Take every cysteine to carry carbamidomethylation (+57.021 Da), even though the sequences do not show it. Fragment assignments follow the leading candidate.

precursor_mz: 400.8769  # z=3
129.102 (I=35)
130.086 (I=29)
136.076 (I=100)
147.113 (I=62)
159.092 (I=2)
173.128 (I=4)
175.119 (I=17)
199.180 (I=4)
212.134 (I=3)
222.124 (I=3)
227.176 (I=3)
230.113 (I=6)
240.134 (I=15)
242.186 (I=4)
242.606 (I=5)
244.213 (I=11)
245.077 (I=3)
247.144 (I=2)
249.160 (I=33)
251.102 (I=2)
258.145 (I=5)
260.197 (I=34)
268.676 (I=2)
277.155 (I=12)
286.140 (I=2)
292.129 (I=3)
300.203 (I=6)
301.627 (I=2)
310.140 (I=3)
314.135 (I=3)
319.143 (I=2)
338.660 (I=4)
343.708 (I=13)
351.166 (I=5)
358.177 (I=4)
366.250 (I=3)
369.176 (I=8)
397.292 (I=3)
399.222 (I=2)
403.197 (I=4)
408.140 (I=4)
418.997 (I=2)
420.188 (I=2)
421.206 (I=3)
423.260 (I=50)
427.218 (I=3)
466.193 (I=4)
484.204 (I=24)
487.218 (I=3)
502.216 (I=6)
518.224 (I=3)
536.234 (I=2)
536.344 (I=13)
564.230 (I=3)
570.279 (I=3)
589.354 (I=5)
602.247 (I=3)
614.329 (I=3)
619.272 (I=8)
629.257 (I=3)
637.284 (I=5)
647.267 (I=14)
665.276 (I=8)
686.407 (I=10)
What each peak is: 147.113 [y1 +K], 260.197 [y2 +L], 423.260 [y3 +Y], 212.134 [y3²⁺], 536.344 [y4 +I], 268.676 [y4²⁺], 258.145 [b2 +EK], 502.216 [b4 +ED], 665.276 [b5 +Y], 129.102 [y1-H2O], 130.086 [y1-NH3], 242.186 [y2-H2O], 240.134 [b2-H2O], 369.176 [b3-H2O], 484.204 [b4-H2O], 242.606 [b4-H2O²⁺], 647.267 [b5-H2O], 637.284 [a5], 245.077 [int. ED], 249.160 [int. YI-CO], 277.155 [int. YI], 408.140 [int. EDY], 536.234 [int. KEDY], 136.076 [imm(Y)]
Plausible peptides:
* EKEDYIYLK - almost certain
Modifications: none
Elemental formula: C56H85N11O18
Monoisotopic mass: 1199.6074 Da
Intensity explained: 74%
Bond coverage: 6 of 8
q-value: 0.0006
Residues whose order the peaks leave open: E1-K2, E3-D4

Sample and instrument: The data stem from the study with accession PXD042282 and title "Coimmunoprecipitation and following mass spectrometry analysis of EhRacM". The sample comes from Entamoeba histolytica HM-1:IMSS. Experimental condition: strain: HM-1:IMSS; material: trophozoites; genotype: empty vector (pEhEx-HA mock); treatment: DSP crosslinking; medium: BIS medium; extract: anti-HA co-immunoprecipitation eluate. The protease here was trypsin. The experiment used Orbitrap Fusion Lumos as its mass spectrometer.